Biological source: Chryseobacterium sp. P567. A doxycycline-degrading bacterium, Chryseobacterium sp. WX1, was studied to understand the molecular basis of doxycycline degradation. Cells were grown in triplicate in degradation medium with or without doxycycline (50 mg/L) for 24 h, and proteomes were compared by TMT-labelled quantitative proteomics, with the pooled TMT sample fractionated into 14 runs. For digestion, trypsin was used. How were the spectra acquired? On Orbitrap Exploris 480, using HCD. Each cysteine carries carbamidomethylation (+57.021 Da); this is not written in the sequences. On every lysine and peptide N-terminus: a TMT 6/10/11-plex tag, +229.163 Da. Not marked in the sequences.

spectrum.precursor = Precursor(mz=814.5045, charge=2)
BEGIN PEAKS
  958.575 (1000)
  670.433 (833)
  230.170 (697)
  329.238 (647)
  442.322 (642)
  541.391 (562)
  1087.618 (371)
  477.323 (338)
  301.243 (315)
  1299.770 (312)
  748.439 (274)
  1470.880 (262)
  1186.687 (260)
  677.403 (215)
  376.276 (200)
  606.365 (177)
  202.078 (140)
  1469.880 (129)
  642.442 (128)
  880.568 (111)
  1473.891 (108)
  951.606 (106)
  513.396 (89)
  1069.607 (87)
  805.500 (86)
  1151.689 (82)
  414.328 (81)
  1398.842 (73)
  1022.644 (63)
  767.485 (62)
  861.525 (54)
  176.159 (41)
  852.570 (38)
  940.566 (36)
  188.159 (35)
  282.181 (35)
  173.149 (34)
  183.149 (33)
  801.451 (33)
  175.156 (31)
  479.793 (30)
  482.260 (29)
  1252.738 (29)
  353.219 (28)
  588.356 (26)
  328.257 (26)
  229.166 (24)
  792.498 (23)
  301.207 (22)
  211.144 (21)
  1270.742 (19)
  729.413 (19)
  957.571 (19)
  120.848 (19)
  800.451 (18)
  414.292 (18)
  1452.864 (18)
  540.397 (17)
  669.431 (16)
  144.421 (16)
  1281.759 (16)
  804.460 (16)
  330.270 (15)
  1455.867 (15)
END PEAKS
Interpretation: VLVEPIAAETK, 0.99
Modified residues: only the fixed ones; Molecular formula: C69[13C]8H132N14[15N]2O21; Error: -1.1 ppm; Source protein: Co-chaperonin GroES (groES, A0A1Z3W4N7); Residues the ladder does not order: none
Fragment annotation: y1 = 376.28 | y2 = 477.32 | y3 = 606.37 | y4 = 677.40 | y5 = 748.44 | y6 = 861.53 | y7 = 958.58 | y7(2+) = 479.79 | y8 = 1087.62 | y9 = 1186.69 | y10 = 1299.77 | b1 = 329.24 | b2 = 442.32 | b3 = 541.39 | b4 = 670.43 | b5 = 767.49 | b6 = 880.57 | b7 = 951.61 | b8 = 1022.64 | b9 = 1151.69 | b10 = 1252.74 | y3-H2O = 588.36 | y7-H2O = 940.57 | y8-H2O = 1069.61 | y10-H2O = 1281.76 | a1 = 301.24 | a2 = 414.33 | a3 = 513.40 | a4 = 642.44 | a6 = 852.57 | precursor-H2O(2+) = 805.50 | internal PI-CO = 183.15 | internal PI = 211.14 | internal PIA = 282.18 | internal PIAA = 353.22 | internal PIAAE = 482.26 | cleaved tag = 230.17